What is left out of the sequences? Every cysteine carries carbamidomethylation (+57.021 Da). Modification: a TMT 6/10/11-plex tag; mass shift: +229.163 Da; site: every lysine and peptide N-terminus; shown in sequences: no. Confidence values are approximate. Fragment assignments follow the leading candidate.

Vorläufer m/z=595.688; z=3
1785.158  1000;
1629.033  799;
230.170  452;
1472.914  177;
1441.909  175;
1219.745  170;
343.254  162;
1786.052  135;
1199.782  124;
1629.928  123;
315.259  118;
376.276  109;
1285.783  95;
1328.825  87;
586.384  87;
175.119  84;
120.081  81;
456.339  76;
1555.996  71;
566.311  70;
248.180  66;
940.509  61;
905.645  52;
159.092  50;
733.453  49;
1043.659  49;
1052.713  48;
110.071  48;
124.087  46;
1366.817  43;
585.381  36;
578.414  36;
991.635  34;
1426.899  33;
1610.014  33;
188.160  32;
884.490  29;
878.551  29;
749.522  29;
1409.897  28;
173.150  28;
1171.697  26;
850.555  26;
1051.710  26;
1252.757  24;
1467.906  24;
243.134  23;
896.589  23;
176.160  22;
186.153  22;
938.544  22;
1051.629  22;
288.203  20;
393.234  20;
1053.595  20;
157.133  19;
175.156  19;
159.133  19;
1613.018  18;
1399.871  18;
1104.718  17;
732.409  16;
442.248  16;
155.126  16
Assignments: 175.119 is y1; 288.203 is y2; 566.311 is y4; 878.551 is b4; 991.635 is b5; 1104.718 is b6; 1219.745 is b7; 1366.817 is b8; 850.555 is a4; 120.081 is imm(F); 230.170 is intact tag
Candidate peptides:
  GKSFILDFMLR (55%)
  GKSFLLDFMLR (35%)
Mass alone cannot separate the I and L versions.
Observed mass: 1784.042 Da

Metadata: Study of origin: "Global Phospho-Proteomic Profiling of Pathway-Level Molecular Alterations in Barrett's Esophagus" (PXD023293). Source organism: Homo sapiens. Experimental condition: material: esophageal biopsy; multiplexed: Barrett's esophagus, paired adjacent normal and non-Barrett's control biopsies. Enzyme: trypsin. The measurements were made on Q Exactive HF-X. Fragments with a clear isotope pattern were recalculated as singly charged ions.